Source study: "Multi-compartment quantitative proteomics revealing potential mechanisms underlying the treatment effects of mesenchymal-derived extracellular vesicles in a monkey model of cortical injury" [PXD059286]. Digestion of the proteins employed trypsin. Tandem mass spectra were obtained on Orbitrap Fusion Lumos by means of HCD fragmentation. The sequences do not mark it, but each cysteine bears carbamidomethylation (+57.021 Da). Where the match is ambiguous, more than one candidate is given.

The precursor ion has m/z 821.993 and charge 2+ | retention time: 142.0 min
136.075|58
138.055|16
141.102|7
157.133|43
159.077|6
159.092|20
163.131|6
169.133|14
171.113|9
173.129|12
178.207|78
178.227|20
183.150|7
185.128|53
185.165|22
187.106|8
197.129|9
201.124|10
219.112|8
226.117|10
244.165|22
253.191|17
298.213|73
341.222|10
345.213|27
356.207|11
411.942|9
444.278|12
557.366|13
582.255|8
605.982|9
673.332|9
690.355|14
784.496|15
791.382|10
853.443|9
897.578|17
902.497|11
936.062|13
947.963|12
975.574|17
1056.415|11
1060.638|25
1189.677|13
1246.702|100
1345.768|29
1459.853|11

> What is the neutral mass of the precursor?
That works out to 1641.971 Da: (m/z − 1.00728) × 2.

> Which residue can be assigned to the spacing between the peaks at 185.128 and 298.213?
The residue mass of leucine or isoleucine (L/I) is 113.084, which matches the gap of 113.085.

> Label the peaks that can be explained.
y2 +PK = 244.165, y3 +T = 345.213, y4 +V = 444.278, y5 +I = 557.366, y7 +NI = 784.496, y8 +L = 897.578, y9 +Y = 1060.638, y10 +E = 1189.677, y11 +G = 1246.702, y12 +V = 1345.768, b2 +AL = 185.128, b3 +L = 298.213, a2 = 157.133, int VT-CO = 173.129, int VT = 201.124, imm Y = 136.075

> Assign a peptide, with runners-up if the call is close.
ALLVGEYLNIIVTPK (0.99)

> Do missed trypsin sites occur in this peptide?
Zero.

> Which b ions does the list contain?
b2 and b3.

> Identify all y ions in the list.
y2, y3, y4, y5, y7, y8, y9, y10, y11 and y12.